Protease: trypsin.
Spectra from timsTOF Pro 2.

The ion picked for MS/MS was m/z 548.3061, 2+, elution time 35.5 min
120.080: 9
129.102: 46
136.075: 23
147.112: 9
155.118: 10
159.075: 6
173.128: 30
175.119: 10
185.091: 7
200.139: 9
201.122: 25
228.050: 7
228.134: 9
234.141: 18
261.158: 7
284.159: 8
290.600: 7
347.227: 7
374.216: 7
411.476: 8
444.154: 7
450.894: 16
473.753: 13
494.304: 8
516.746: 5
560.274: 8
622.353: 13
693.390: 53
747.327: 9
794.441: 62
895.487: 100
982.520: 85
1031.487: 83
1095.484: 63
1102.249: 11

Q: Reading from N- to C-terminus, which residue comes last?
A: K (lysine).

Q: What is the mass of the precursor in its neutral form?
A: Subtract 1.00728 from the m/z and multiply the result by 2: 1094.598 Da.

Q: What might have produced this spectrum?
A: LSTTAQFISK, confident

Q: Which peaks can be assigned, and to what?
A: 120.08 -> F immonium, 129.10 -> y1-H2O, 147.11 -> y1, 173.13 -> a2, 201.12 -> b2, 234.14 -> y2, 261.16 -> FI internal, 284.16 -> b3-H2O, 347.23 -> y3, 622.35 -> y5, 693.39 -> y6, 794.44 -> y7, 895.49 -> y8, 982.52 -> y9